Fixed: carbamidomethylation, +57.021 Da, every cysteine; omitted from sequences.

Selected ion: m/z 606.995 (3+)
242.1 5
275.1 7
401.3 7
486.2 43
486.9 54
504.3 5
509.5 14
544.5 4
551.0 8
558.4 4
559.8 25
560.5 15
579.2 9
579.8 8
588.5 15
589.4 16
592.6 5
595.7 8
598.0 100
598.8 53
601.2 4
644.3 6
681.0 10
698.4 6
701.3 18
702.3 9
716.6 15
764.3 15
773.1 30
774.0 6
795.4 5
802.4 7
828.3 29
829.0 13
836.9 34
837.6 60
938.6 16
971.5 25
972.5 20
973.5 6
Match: KGYINSLGALTGGQALQQ [90%]
Formula: C79H131N23O26; Theoretical neutral mass: 1817.9636 Da; Backbone bonds with an ion: 7 of 17; Protein's organism: Escherichia coli; Measured neutral mass: 1817.963 Da; Order not shown by the fragments: K1-L10, G13-Q14
Peak labels: y2 at 275.1 | b10²⁺ at 509.5 | b11-H2O²⁺ at 551.0 | b5-H2O at 558.4 | b11²⁺ at 559.8 | b12²⁺ at 588.5 | precursor-H2O³⁺ at 601.2 | y6 at 644.3 | b14²⁺ at 681.0 | y7 at 701.3 | y7 13C at 702.3 | b15²⁺ at 716.6 | b16²⁺ at 773.1 | y8 at 802.4 | b17²⁺ at 836.9

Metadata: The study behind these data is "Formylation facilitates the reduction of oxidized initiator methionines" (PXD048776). The sample was sourced from Escherichia coli. Conditions of this sample: method: C18 nanoLC, Orbitrap Fusion Lumos, positive mode, DDA CID. Digested with trypsin. Spectra were acquired by CID fragmentation. Fragment m/z values are accurate only to about 0.5.